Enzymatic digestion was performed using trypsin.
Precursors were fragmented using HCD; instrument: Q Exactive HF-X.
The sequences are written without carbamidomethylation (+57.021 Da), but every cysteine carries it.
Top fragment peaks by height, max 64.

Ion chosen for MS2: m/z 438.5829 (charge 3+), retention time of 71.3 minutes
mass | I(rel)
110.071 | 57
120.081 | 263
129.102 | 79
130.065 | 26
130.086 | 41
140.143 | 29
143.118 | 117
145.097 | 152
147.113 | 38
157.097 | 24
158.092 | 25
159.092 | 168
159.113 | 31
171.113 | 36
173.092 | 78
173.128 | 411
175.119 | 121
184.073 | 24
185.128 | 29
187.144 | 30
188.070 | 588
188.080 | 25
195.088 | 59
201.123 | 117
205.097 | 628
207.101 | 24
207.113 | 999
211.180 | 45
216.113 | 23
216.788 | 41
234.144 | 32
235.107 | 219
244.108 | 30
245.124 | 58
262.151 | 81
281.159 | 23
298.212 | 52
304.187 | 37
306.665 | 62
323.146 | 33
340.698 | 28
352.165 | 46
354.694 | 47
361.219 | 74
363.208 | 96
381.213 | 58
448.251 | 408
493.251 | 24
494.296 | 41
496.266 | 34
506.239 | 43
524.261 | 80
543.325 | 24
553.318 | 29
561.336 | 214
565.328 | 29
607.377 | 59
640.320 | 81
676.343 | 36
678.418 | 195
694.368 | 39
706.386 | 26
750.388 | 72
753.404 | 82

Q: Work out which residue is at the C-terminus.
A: That is arginine (R).

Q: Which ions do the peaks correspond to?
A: y1 +R (175.119), y2 +S (262.151), y3 +V (361.219), y4 +S (448.251), y5 +L (561.336), b2 +GL (171.113), b5 +GHQ (493.251), b6 +F (640.320), b7 +L (753.404), y1-NH3 (158.092), y2-NH3 (245.124), y4-NH3²⁺ (216.113), y5-H2O (543.325), a2 (143.118), GHQ internal (323.146), immonium H (110.071), immonium F (120.081)

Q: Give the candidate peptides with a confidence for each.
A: GLGHQFLLSVSR (99%)

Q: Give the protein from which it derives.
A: Predicted GTP-binding protein (ODN superfamily) (A0A0F7SX44), residues 440 to 451.

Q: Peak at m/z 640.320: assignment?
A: That's b6 at m/z 640.320, in other words the first 6 residues (GLGHQF), charge 1+.

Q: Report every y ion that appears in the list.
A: y1, y2, y3, y4 and y5.